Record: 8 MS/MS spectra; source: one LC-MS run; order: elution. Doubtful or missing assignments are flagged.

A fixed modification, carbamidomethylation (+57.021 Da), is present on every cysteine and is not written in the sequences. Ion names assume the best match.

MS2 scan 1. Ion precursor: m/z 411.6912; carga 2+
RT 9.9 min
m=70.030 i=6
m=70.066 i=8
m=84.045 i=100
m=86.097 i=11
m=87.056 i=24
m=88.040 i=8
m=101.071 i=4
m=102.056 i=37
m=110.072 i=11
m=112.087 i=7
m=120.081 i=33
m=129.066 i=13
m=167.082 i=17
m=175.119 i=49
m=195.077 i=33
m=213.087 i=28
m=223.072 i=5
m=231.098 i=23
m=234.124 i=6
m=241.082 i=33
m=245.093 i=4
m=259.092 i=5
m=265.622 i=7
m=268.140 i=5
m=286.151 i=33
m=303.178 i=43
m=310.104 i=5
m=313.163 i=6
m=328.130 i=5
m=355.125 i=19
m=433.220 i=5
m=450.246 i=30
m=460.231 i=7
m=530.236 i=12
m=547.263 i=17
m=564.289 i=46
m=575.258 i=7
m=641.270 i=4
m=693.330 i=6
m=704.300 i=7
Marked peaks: none made
Peptide call: not identified

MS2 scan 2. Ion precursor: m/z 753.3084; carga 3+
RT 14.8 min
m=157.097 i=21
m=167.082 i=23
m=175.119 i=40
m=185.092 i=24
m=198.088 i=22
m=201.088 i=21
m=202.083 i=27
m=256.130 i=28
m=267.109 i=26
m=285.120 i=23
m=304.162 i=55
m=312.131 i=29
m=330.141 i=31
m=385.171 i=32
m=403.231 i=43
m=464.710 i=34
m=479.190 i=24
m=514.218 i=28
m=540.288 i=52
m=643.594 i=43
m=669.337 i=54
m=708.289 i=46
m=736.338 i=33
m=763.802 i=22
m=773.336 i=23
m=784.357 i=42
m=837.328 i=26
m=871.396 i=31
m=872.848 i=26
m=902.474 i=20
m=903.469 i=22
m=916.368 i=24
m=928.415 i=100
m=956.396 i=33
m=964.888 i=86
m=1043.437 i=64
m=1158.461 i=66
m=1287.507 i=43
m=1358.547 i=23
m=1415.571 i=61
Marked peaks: none made
Peptide call: no peptide assigned

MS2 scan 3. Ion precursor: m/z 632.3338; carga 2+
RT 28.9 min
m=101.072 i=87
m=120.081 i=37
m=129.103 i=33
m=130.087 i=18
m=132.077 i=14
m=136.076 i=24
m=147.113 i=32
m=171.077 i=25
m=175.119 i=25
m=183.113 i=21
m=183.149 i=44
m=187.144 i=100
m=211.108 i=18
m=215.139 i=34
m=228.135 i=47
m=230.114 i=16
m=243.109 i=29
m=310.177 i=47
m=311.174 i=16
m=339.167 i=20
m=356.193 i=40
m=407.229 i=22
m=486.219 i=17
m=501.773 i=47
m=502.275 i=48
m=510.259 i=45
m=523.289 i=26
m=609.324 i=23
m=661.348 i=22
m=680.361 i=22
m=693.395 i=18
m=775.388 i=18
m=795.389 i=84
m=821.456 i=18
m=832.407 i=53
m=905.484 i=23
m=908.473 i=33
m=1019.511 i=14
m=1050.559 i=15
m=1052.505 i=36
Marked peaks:
- 147.113: y1
- 680.361: y5
- 908.473: y7
- 228.135: b2
- 356.193: b3
- 129.103: y1-H2O
- 130.087: y1-NH3
- 1019.511: y8-NH3
- 510.259: y8-NH3²⁺
- 211.108: b2-NH3
- 339.167: b3-NH3
- 101.072: imm Q
- 136.076: imm Y
Peptide call: NLQVEYEQLK
ID confidence: moderate, 80%
Likely also present: TLTQQAVTFQK, 2+, precursor 632.85. Ions: b2 215.139, y4 523.289, y6 693.395, y7 821.456, y9 1050.559

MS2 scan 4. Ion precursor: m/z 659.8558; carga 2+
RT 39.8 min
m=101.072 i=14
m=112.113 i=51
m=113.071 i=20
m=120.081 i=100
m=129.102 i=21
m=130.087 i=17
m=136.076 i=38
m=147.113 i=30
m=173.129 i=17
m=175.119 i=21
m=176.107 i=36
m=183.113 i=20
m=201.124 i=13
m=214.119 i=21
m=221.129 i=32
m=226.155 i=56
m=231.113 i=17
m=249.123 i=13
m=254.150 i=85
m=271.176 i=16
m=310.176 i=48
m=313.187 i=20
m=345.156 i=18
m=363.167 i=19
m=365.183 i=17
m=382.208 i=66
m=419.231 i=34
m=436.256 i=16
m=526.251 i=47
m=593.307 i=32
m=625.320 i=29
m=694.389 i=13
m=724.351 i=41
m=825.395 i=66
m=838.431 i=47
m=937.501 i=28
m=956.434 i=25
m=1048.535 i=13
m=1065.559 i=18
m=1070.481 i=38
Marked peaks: none made
Peptide call: no peptide assigned

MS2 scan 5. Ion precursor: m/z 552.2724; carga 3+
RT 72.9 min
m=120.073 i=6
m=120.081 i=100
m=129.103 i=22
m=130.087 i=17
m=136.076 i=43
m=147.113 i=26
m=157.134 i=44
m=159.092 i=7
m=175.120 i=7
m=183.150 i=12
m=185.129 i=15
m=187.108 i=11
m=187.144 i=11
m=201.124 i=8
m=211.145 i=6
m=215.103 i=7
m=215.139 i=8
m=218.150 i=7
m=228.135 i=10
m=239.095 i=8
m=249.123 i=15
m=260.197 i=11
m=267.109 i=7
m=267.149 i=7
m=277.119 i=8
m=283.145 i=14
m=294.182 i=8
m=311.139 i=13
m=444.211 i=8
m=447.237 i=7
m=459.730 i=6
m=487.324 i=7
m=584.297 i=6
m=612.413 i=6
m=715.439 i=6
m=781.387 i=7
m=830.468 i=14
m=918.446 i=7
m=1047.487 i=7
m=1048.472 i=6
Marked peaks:
- 147.113: y1
- 294.182: y2
- 781.387: y6
- 918.446: y7
- 459.730: y7²⁺
- 1047.487: y8
- 185.129: b2
- 129.103: y1-H2O
- 130.087: y1-NH3
- 157.134: a2
- 228.135: internal-LN
- 249.123: internal-EF-CO
- 267.109: internal-EH
- 277.119: internal-EF
- 120.081: imm F
Peptide call: ALEFFEHELNMFK
ID confidence: high, 95%
Formula: C78H111N17O21S | Intensity explained: 55% | Bonds covered: 6 of 12 | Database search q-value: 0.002 | Order not shown by the fragments: A1-L2, E3-F5, E8-M11

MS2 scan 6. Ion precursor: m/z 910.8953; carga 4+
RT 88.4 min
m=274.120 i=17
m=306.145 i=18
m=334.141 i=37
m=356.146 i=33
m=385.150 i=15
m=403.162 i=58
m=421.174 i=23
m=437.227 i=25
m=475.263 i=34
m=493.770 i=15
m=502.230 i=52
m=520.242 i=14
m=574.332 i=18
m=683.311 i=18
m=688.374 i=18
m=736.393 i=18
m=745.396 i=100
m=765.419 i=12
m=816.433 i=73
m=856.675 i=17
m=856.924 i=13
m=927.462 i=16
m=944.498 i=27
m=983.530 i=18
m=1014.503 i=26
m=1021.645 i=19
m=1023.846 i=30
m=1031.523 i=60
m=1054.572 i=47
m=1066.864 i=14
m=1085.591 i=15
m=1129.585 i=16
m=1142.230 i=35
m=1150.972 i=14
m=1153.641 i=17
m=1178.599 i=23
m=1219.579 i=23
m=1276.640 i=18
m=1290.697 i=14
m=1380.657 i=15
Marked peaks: none made
Peptide call: none found

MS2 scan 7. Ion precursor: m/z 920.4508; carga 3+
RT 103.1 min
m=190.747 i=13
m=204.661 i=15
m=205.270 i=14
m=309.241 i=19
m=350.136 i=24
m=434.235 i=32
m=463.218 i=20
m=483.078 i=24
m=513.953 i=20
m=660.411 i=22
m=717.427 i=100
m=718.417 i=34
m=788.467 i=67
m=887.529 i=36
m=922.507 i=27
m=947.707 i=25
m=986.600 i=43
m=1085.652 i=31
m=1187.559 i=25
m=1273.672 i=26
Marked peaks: none made
Peptide call: unidentified
Several fragments fit a peptide of similar m/z: GEYCMFNDDIQGTAAVVVAGLLASTR, 3+, precursor 920.12. Ions: b3 350.136, y4 434.235, y7 717.427, y8 788.467, y9 887.529, y10 986.600

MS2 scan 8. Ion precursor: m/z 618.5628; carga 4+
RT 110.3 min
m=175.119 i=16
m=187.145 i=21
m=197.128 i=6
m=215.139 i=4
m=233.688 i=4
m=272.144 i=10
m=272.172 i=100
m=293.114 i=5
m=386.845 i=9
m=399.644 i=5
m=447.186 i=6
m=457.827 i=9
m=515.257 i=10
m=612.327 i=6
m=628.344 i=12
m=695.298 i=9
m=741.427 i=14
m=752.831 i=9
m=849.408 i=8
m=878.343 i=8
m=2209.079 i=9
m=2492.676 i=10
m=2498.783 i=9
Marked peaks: none made
Peptide call: unassigned

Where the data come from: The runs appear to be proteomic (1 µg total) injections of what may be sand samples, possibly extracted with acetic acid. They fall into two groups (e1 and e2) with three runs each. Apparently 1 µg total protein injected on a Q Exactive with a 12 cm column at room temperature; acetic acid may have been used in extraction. Digestion enzyme: trypsin. Fragmentation used: HCD.